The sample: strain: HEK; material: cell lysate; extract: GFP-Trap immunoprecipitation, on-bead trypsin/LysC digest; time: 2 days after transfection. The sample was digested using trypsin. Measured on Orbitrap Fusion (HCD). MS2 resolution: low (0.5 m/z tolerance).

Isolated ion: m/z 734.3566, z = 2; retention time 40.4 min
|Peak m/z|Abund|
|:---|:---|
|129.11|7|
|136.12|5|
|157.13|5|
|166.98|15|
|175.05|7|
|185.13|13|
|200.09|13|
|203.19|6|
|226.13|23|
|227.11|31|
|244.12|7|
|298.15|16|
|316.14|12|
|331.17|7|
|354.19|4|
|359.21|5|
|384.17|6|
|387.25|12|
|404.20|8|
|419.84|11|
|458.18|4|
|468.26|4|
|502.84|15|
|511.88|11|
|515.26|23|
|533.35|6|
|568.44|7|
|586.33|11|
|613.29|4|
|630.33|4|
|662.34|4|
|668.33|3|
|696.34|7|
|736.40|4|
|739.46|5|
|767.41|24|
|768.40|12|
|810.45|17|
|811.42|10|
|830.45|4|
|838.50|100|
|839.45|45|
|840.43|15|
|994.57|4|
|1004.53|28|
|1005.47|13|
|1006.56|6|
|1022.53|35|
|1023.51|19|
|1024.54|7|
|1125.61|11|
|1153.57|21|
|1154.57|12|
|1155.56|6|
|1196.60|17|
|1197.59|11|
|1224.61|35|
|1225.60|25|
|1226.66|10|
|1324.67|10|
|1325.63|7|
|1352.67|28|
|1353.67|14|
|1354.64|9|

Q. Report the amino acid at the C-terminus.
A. Proline (P).

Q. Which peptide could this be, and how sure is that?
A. RFQTYAAPSMAQP
Estimated probability: 0.99
Other candidates: none found

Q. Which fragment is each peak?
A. 244.12 (y2), 630.33 (y6), 696.34 (b5), 767.41 (b6), 384.17 (b6^2), 838.50 (b7), 419.84 (b7^2), 1022.53 (b9), 511.88 (b9^2), 1153.57 (b10), 1224.61 (b11), 1352.67 (b12), 226.13 (y2-18), 227.11 (y2-17), 298.15 (y3-17), 613.29 (y6-17), 1004.53 (b9-18), 129.11 (a1), 404.20 (a3), 668.33 (a5), 739.46 (a6), 810.45 (a7), 994.57 (a9), 1125.61 (a10), 1196.60 (a11), 1324.67 (a12), 515.26 (b4-18 or y5-18), 136.12 (imm Y), 768.40 (b6+i), 839.45 (b7+i), 1023.51 (b9+i), 1154.57 (b10+i), 1225.60 (b11+i), 1353.67 (b12+i)

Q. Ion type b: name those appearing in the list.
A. b5, b6, b7, b9, b10, b11 and b12.

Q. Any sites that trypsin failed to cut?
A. 1: after R1.